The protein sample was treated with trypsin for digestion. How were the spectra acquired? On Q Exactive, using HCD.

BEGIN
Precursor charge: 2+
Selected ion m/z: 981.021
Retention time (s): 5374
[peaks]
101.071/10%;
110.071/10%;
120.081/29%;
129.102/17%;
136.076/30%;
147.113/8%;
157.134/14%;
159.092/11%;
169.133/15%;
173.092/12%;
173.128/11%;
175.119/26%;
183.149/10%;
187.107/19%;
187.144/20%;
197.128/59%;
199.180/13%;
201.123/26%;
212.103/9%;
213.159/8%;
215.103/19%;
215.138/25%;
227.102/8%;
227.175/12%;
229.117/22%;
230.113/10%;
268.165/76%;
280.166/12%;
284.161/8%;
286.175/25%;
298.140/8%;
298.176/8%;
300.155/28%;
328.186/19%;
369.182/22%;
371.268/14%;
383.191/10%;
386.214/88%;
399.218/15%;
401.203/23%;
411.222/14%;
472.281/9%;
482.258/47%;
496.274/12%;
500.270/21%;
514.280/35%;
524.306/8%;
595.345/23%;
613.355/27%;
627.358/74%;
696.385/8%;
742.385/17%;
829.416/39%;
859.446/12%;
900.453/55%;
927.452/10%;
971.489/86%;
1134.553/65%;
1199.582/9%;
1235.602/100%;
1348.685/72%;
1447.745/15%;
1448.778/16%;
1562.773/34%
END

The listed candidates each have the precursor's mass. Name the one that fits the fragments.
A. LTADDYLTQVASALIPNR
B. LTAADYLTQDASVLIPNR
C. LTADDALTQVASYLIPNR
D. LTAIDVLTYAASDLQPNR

Candidate D: LTAIDVLTYAASDLQPNR. A count of matched b and y ions gives 5 for A, 4 for B, 5 for C and 14 for D.

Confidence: 99%
Ion assignments: 101.071 imm. Q | 136.076 imm. Y | 173.092 internal-TA | 175.119 y1 | 187.107 internal-DV-CO | 187.144 a2 | 197.128 b2-H2O | 201.123 internal-ID-CO | 212.103 internal-PN | 213.159 internal-VL | 215.103 internal-DV | 215.138 b2 | 229.117 internal-ID | 230.113 internal-AAS | 268.165 b3-H2O | 286.175 b3 | 300.155 internal-AID | 328.186 internal-IDV | 386.214 y3 | 401.203 internal-TAID | 496.274 b5-H2O | 595.345 b6-H2O | 613.355 b6 | 627.358 y5 | 742.385 y6 | 829.416 y7 | 900.453 y8 | 971.489 y9 | 1134.553 y10 | 1235.602 y11 | 1348.685 y12 | 1562.773 y14